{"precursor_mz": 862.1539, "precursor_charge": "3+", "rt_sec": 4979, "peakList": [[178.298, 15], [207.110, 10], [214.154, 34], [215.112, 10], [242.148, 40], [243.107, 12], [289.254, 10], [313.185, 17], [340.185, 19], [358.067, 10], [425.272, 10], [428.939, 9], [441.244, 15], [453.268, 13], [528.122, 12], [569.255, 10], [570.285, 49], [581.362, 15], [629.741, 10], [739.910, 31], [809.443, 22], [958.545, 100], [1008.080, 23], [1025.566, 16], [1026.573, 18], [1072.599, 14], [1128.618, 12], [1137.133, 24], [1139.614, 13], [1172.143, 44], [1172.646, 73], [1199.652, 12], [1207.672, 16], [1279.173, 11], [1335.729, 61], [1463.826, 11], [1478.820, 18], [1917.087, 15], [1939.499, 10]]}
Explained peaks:
m/z 1025.566: y9
m/z 1139.614: y10
m/z 1335.729: y12
m/z 1463.826: y13
m/z 958.545: y17^2
m/z 1008.080: y18^2
m/z 1072.599: y19^2
m/z 1172.143: y21^2
m/z 1207.672: y22^2
m/z 242.148: b2
m/z 313.185: b3
m/z 441.244: b4
m/z 570.285: b5
m/z 214.154: a2
m/z 340.185: int. PIE
m/z 453.268: int. PIEI
m/z 581.362: int. PIEIK
m/z 1026.573: y9 13C
m/z 1172.646: y21^2 13C
Best match: (+57.02)-IAAQEVPIEIKPVNPSPLSQLQR
P(correct): 0.35

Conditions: The sample was sourced from Homo sapiens. The proteins had been digested by trypsin. Note that the data were acquired on Orbitrap Fusion Lumos with HCD fragmentation.